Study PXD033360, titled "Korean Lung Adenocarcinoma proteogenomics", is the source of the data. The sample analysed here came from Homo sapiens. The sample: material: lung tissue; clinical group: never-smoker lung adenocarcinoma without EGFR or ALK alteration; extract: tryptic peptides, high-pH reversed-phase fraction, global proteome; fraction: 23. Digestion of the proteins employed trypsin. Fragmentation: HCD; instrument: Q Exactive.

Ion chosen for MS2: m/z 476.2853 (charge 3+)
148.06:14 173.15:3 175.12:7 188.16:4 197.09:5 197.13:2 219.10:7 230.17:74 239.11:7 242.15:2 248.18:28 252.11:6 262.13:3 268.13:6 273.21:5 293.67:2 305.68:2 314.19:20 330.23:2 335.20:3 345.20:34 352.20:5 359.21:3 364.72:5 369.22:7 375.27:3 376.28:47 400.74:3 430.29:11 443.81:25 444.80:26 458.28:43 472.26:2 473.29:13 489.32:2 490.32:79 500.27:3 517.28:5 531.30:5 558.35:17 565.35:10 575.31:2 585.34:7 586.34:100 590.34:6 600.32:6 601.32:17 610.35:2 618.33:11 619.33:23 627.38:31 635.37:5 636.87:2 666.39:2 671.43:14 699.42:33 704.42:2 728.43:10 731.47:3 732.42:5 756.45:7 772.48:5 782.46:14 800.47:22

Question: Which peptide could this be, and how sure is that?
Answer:
  [+229.1629]-DLQLTHNK[+229.1629] (prob. 0.99)

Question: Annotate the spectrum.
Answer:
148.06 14 unassigned
173.15 3 unassigned
175.12 7 unassigned
188.16 4 unassigned
197.09 5 unassigned
197.13 2 unassigned
219.10 7 unassigned
230.17 74 intact tag
239.11 7 internal TH
242.15 2 internal LQ
248.18 28 unassigned
252.11 6 internal HN
262.13 3 unassigned
268.13 6 unassigned
273.21 5 unassigned
293.67 2 unassigned
305.68 2 y3-NH3(2+)
314.19 20 y3(2+)
330.23 2 unassigned
335.20 3 unassigned
345.20 34 b1
352.20 5 internal LTH
359.21 3 unassigned
364.72 5 y4(2+)
369.22 7 unassigned
375.27 3 unassigned
376.28 47 y1
400.74 3 unassigned
430.29 11 a2
443.81 25 unassigned
444.80 26 unassigned
458.28 43 b2
472.26 2 unassigned
473.29 13 y2-NH3
489.32 2 unassigned
490.32 79 y2
500.27 3 unassigned
517.28 5 b7-H2O(2+)
531.30 5 unassigned
558.35 17 a3
565.35 10 unassigned
575.31 2 unassigned
585.34 7 unassigned
586.34 100 b3
590.34 6 unassigned
600.32 6 unassigned
601.32 17 unassigned
610.35 2 y3-NH3
618.33 11 unassigned
619.33 23 unassigned
627.38 31 y3
635.37 5 unassigned
636.87 2 unassigned
666.39 2 unassigned
671.43 14 a4
699.42 33 b4
704.42 2 unassigned
728.43 10 y4
731.47 3 unassigned
732.42 5 unassigned
756.45 7 unassigned
772.48 5 a5
782.46 14 b5-H2O
800.47 22 b5

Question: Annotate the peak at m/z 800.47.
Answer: Identity of m/z 800.47: b5 - the first 5 residues (DLQLT), charge 1+.